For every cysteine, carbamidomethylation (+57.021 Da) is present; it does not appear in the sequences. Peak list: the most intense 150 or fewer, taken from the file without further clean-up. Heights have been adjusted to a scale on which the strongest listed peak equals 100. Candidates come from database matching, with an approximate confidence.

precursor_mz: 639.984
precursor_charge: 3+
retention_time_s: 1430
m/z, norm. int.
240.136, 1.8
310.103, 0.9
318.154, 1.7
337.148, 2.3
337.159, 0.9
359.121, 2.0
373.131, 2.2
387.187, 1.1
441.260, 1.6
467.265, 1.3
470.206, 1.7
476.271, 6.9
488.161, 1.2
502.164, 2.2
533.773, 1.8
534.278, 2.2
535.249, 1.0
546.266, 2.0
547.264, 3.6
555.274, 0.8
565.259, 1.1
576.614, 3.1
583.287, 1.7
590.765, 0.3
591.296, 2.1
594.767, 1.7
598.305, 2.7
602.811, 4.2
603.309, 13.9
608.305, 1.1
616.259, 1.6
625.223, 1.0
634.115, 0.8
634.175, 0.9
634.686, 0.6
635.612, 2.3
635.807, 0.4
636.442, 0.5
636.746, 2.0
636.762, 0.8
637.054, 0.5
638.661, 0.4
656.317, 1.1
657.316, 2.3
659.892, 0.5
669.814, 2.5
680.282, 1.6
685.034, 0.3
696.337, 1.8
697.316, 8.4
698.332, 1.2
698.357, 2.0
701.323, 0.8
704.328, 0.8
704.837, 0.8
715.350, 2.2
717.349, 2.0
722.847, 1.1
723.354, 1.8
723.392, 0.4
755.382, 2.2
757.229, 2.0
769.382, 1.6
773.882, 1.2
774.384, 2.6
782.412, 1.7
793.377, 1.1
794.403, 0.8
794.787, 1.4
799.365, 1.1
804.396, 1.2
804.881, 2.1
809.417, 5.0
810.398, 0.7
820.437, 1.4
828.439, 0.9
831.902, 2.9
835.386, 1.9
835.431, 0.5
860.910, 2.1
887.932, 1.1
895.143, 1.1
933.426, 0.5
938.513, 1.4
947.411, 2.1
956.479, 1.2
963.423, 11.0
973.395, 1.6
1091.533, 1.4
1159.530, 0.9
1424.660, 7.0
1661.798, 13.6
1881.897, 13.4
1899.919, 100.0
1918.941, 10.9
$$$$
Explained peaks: y14 = 1661.798 | y8 = 963.423 | b6-NH3 = 697.316 | b12-H2O = 1424.660 | y4 = 476.271 | b7-H2O = 809.417 | y10++ = 602.811 | b10-H2O++ = 598.305 | b9-NH3++ = 534.278 | y5 = 591.296 | int(END) = 359.121 | y9++ = 546.266 | y12++ = 717.349 | b2-NH3 = 240.136 | b9-H2O++ = 533.773 | b6-H2O = 696.337 | b13-H2O++ = 769.382 | y9 = 1091.533 | b8-NH3 = 938.513 | b4-H2O = 467.265 | y13++ = 773.882 | int(EEND) = 488.161 | int(KEE) = 387.187 | b7-NH3 = 810.398
Call: QKDLNDLKEENDLSEK
Confidence in the match: confident, 99%
Elemental formula: C79H132N22O33
Intensity explained: 27%
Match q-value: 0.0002
Protein match: Protein involved in gliding motility SprD (SAMN05444388_108159, A0A1M5RII7)
Protein positions: 1285-1300
Organism: Flavobacterium johnsoniae
Measured neutral mass: 1916.930 Da
Stretches of unproven order: Q1-K2, N5-D6, E9-N11, L13-K16

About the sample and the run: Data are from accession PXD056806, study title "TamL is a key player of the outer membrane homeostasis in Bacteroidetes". Material from Flavobacterium johnsoniae was analysed. For digestion, trypsin was used. Instrument | timsTOF Pro.